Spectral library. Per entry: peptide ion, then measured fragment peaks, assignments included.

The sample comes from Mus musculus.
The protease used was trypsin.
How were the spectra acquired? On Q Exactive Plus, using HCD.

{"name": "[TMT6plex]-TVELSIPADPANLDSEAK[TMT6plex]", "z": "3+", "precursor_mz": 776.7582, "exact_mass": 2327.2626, "msms": [[110.07, 9], [120.08, 15], [136.08, 23], [141.10, 32, "int PA-28"], [145.08, 23], [169.10, 40, "int PA"], [175.12, 11], [185.09, 11], [200.14, 13, "int NL-28"], [228.13, 15, "int NL"], [230.17, 85, "intact tag"], [248.18, 18], [283.14, 45, "int PAN"], [284.12, 98, "int PAD"], [299.68, 16], [331.22, 19, "b1"], [376.27, 72, "y1"], [396.22, 16, "int PANL"], [398.17, 9, "int DPAN"], [430.28, 19, "b2"], [447.31, 71, "y2"], [452.21, 9, "int PADPA"], [511.25, 12, "int PANLD"], [559.33, 52, "b3"], [576.35, 21, "y3"], [663.39, 59, "y4"], [666.35, 11], [672.41, 46, "b4"], [731.45, 9, "a5"], [741.43, 70, "b5-18"], [759.44, 100, "b5"], [778.41, 61, "y5"], [814.40, 12], [844.53, 11, "a6"], [854.52, 40, "b6-18"], [872.53, 39, "b6"], [891.49, 18, "y6"], [1005.54, 14, "y7"], [1155.64, 19, "b9"], [1173.63, 15, "y9"]]}
Match confidence: 99%

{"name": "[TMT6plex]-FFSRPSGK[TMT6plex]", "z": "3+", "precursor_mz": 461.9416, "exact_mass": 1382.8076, "msms": [[109.08, 14], [112.09, 6, "imm. R-17"], [115.09, 8], [120.08, 16, "imm. F"], [145.07, 8], [147.05, 31], [186.15, 5], [191.07, 6], [227.11, 6], [230.17, 100, "intact tag"], [248.18, 39], [306.17, 10], [309.19, 7, "y4(2+)"], [343.25, 5], [349.24, 6, "a1"], [376.27, 11, "y1"], [377.24, 18, "b1"], [384.22, 16, "b4(2+)"], [422.78, 8], [433.30, 12, "y2"], [444.29, 7], [496.31, 5, "a2"], [504.29, 7, "y7(2+)"], [513.78, 14], [520.33, 23, "y3"], [524.30, 15, "b2"], [577.83, 6], [581.44, 6], [605.84, 5], [611.34, 6, "b3"], [613.35, 18], [613.85, 35], [617.38, 40, "y4"], [628.36, 13], [722.41, 5], [750.41, 10, "b4-17"], [1067.55, 6], [1069.56, 6], [1071.56, 7], [1073.57, 5]]}
Match confidence: 99%

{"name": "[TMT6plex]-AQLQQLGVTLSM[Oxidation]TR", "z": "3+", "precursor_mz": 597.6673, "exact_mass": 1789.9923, "msms": [[101.07, 21, "imm. Q"], [175.12, 17, "y1"], [187.14, 10, "int TL-28"], [191.07, 7], [215.14, 10, "int TL"], [230.17, 17, "intact tag"], [240.10, 10], [240.13, 6, "int GVT-18"], [242.15, 11, "int QL"], [248.18, 16], [249.17, 6], [258.14, 7, "int GVT"], [259.14, 9, "y2-17"], [271.68, 15], [276.17, 7, "y2"], [280.19, 9], [301.21, 14, "b1"], [335.71, 17], [399.74, 15], [401.27, 6, "a2"], [429.26, 100, "b2"], [446.23, 18, "y4-64"], [510.23, 18, "y4"], [514.35, 15, "a3"], [542.35, 54, "b3"], [559.32, 13, "y5-64"], [559.37, 9], [623.32, 10, "y5"], [642.41, 8, "a4"], [660.36, 37, "y6-64"], [670.40, 50, "b4"], [687.43, 8], [724.36, 16, "y6"], [759.43, 9, "y7-64"], [770.47, 8, "a5"], [798.46, 40, "b5"], [816.45, 50, "y8-64"], [880.45, 16, "y8"], [929.54, 11, "y9-64"], [968.57, 11, "b7"]]}
Match confidence: 99%

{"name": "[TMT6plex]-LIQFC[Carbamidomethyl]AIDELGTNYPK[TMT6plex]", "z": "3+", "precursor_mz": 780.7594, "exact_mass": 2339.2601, "msms": [[110.07, 5], [120.08, 18, "imm. F"], [133.04, 9, "imm. C(cam)"], [136.08, 11, "imm. Y"], [157.13, 4], [159.09, 5], [175.12, 3], [216.10, 4, "int TN"], [217.10, 4], [229.12, 6, "int ID"], [230.17, 36, "intact tag"], [237.17, 5, "y2(2+)"], [245.08, 14, "int DE"], [248.18, 7], [250.12, 4], [255.11, 5], [292.70, 5], [315.26, 5, "a1"], [343.25, 14, "b1"], [358.16, 4, "int IDE"], [366.23, 5], [374.75, 4], [376.27, 29, "y1"], [400.75, 19], [436.26, 12], [446.25, 4], [456.34, 20, "b2"], [473.33, 100, "y2"], [584.40, 30, "b3"], [636.39, 11, "y3"], [731.46, 16, "b4"], [750.43, 6, "y4"], [800.48, 10], [863.50, 4, "a5"], [891.49, 16, "b5"], [908.50, 9, "y6"], [962.53, 26, "b6"], [1075.61, 7, "b7"], [1190.64, 7, "b8"], [1319.69, 6, "b9"]]}
Match confidence: 99%